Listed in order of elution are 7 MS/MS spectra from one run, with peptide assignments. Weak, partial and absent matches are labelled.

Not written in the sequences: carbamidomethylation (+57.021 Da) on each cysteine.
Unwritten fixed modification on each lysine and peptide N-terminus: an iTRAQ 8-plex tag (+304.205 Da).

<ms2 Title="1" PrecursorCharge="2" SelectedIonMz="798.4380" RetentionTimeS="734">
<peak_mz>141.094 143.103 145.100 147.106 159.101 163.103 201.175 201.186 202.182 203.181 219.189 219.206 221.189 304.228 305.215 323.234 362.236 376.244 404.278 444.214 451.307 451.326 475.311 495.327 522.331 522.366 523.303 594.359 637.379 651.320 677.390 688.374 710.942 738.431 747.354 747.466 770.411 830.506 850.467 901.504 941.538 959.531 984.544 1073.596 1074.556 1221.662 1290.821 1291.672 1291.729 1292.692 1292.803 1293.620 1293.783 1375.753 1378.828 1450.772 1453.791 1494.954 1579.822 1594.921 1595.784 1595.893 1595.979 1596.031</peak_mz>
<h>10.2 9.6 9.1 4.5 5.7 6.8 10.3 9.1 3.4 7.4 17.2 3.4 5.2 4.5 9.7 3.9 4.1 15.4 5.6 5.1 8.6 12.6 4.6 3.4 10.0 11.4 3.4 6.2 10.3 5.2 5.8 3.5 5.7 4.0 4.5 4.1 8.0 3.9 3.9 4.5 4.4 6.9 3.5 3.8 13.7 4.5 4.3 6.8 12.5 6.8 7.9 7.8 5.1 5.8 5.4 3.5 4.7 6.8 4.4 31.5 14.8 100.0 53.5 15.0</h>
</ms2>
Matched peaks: b1 (376.244); b7 (1074.556); y1 (451.326); y2 (522.366); y3 (637.379); tag ion (305.215); b6 (959.531); b3 (594.359); b4-H2O (677.390); y5 (901.504); y4 (738.431); y7 (1073.596); y6-H2O (984.544); a2 (495.327)
Interpretation: AFATYTN(deam)AK (0.90)
Theoretical neutral mass: 1594.8816 Da | Precursor neutral mass: 1594.861 Da

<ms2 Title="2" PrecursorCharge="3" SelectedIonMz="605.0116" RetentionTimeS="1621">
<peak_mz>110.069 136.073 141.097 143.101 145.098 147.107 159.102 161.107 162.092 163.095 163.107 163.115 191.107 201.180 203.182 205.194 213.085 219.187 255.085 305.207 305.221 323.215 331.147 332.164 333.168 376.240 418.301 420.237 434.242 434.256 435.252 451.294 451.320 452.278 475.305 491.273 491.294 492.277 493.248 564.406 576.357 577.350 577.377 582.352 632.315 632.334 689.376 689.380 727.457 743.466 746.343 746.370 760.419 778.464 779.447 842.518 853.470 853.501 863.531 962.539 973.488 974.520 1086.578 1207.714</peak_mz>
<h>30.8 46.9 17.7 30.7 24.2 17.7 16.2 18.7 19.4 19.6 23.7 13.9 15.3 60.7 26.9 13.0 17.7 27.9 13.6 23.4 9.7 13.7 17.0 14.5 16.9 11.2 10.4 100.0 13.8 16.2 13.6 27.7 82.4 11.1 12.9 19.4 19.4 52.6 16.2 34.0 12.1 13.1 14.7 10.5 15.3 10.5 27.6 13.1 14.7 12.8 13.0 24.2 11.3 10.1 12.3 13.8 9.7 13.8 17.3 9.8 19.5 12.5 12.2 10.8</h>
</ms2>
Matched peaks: b1 (420.237); y1 (451.320); immonium Y (136.073); y2 (564.406); b4 (746.370); b6 (973.488); b3 (632.315); y3 (727.457); b7 (1086.578)
Interpretation: DPN(deam)NLNLYLK (0.90) / DPNN(deam)LNLYLK (0.05)
Theoretical neutral mass: 1812.0243 Da | Precursor neutral mass: 1812.013 Da

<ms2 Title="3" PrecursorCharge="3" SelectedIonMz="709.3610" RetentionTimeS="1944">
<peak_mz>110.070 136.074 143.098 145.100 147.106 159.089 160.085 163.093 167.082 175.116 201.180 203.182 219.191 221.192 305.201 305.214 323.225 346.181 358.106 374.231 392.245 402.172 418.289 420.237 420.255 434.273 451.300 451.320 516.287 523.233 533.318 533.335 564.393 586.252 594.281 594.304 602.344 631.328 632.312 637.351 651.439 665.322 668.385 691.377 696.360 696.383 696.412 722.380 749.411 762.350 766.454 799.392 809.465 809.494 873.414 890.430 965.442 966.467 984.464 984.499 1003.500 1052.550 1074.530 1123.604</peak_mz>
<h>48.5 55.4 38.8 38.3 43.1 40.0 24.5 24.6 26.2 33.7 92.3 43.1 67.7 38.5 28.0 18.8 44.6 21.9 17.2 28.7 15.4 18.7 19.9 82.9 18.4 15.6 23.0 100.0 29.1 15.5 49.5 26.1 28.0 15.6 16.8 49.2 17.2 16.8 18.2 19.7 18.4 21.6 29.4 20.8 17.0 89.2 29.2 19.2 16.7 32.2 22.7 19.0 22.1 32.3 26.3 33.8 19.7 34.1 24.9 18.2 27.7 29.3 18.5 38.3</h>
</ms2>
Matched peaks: b3 (696.383); b1 (420.237); immonium Y (136.074); b2 (533.318); b7 (1123.604); y1 (175.116); y7 (762.350); a3 (668.385); b6 (1052.550); y5 (516.287); y9 (1003.500); b4 (809.465); y3 (346.181); tag ion (305.214); y10 (1074.530); a1 (392.245)
Interpretation: DLYIN(deam)QAIQMDVAGNR (0.55) / DLYINQ(deam)AIQMDVAGNR (0.40)
Precursor neutral mass: 2125.061 Da

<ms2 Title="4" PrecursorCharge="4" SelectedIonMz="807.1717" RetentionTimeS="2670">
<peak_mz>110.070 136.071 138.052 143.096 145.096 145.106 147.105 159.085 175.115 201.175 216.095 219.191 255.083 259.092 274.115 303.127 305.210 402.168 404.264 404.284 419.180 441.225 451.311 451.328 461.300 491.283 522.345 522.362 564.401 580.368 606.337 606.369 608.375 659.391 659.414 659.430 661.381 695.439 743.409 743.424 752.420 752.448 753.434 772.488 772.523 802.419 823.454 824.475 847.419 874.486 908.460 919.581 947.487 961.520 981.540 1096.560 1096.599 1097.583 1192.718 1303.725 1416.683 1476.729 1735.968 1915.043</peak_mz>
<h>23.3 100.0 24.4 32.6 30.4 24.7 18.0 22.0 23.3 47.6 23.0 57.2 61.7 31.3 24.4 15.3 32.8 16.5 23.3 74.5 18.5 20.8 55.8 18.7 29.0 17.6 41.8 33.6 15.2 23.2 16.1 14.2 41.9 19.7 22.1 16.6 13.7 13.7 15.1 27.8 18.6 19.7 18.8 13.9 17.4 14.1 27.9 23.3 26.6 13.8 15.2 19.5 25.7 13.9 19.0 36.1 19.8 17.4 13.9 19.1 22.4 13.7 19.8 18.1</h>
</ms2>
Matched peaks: b1 (404.284); y1 (451.311); b3 (608.375); b9 (1096.560); y2 (522.362); b2 (461.300); b6 (823.454); immonium H (110.070); a3 (580.368); y3 (659.414); y12 (1735.968); y5 (919.581); y8-NH3 (1303.725); b8 (981.540); b5 (752.420); prec-NH3++++ (802.419); y4 (772.488)
Interpretation: VGFSGATGDYTQTNSIQSWFLHAK isolated at M+2 (0.80) / VGFSGATGDYTQTN(deam)SIQSWFLHAK isolated at M+1 (0.10)
Source protein: Legume lectin domain-containing protein (Ahy_B09g098661, A0A444XRU7) | Precursor neutral mass: 3224.658 Da (M+2 peak)

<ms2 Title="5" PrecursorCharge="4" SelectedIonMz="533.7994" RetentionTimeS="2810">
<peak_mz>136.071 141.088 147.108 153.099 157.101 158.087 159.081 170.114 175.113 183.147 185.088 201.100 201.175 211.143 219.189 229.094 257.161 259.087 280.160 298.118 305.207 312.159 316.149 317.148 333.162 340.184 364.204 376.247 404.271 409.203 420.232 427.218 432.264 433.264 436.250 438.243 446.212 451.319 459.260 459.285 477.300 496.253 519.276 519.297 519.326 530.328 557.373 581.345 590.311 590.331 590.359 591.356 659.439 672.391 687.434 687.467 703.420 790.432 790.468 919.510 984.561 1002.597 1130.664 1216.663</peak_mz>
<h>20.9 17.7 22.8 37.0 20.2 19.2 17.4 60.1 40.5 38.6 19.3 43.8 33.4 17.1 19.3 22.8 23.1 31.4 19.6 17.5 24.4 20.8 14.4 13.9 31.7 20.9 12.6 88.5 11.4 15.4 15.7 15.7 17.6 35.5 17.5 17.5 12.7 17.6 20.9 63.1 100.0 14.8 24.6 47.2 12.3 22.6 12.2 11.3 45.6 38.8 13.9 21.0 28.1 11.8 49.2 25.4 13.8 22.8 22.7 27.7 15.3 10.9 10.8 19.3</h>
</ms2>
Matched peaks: b2 (477.300); b1 (376.247); b2-H2O (459.285); b4 (687.434); y5 (519.297); y6 (590.331); y9 (919.510); y2-NH3 (257.161); y8 (790.432); y12 (1216.663); y4 (432.264); b7-H2O (984.561); internal ASSA (317.148); y7 (703.420)
Interpretation: ATPLPMSPLESLASSAVR isolated at M+1 (0.99)
Theoretical neutral mass: 2130.1661 Da | Precursor neutral mass: 2131.168 Da (M+1 peak)

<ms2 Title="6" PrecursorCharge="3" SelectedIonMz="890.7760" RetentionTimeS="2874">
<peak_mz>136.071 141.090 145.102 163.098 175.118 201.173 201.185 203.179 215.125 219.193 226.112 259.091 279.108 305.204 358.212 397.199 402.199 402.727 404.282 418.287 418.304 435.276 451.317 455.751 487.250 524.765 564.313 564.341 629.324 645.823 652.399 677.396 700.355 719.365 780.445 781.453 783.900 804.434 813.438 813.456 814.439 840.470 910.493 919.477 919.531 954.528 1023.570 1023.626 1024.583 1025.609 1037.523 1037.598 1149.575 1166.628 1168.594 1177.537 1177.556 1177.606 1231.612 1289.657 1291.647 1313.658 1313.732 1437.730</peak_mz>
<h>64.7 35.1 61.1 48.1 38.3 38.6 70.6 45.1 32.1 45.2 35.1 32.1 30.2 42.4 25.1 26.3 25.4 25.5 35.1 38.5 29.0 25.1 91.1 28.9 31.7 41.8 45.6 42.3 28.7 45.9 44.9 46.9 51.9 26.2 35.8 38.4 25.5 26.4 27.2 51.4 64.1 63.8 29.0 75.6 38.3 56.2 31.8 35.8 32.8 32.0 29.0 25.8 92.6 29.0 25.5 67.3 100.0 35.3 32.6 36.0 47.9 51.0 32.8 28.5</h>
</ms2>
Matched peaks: b7 (1177.556); a7 (1149.575); b5 (919.477); y6 (840.470); y10-CH4SO (1313.658); y5 (677.396); b8++ (645.823); y4 (564.313); b6++ (524.765); y1 (175.118); b1 (418.304); b9 (1437.730); b9++ (719.365); b4++ (402.727); y3 (435.276)
Interpretation: LRDDDEELFEM(ox)NYIEFIR isolated at M+3 (0.70) / LRDDDEELFEM(ox)N(deam)YIEFIR isolated at M+2 (0.25)
Precursor neutral mass: 2669.306 Da (M+3 peak)

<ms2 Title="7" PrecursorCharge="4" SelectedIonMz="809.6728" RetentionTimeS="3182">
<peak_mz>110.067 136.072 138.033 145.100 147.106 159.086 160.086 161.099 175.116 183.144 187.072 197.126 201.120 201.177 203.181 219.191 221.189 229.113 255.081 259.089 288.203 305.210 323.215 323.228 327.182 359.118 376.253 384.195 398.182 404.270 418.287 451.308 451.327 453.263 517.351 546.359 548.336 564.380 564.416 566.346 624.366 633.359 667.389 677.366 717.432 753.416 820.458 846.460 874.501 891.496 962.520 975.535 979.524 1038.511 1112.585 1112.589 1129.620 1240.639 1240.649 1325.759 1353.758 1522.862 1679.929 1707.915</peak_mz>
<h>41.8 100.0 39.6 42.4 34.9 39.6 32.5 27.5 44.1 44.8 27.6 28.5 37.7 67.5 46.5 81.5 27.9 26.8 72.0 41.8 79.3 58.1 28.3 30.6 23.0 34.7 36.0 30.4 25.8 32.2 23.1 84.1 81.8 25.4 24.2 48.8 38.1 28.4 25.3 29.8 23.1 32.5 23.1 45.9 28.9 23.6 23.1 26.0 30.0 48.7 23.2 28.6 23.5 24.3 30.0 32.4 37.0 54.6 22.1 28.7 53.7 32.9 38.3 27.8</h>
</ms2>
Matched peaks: y1 (451.327); b8 (1353.758); b2 (546.359); b8++ (677.366); a11 (1679.929); y8++ (633.359); b6 (1112.589); b5 (975.535); b11 (1707.915); y2 (564.416); b7 (1240.649)
Interpretation: QLWWGHQIPAWYVTLEDDQLK isolated at M+1 (0.55) / QLWWGHQIPAWYVTLEDDQ(deam)LK (0.05)
Precursor neutral mass: 3234.662 Da (M+1 peak)

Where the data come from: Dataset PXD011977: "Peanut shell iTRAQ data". Sample source (organism): Arachis hypogaea. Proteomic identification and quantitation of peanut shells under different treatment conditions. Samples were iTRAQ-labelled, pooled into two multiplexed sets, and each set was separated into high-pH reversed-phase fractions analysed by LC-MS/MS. Sample details: run type: fraction series; material: shell; extract: high-pH reversed-phase peptide fraction; itraq channels: mixed treatment conditions. Protein digestion was performed with trypsin. MS/MS acquired on TripleTOF 5600.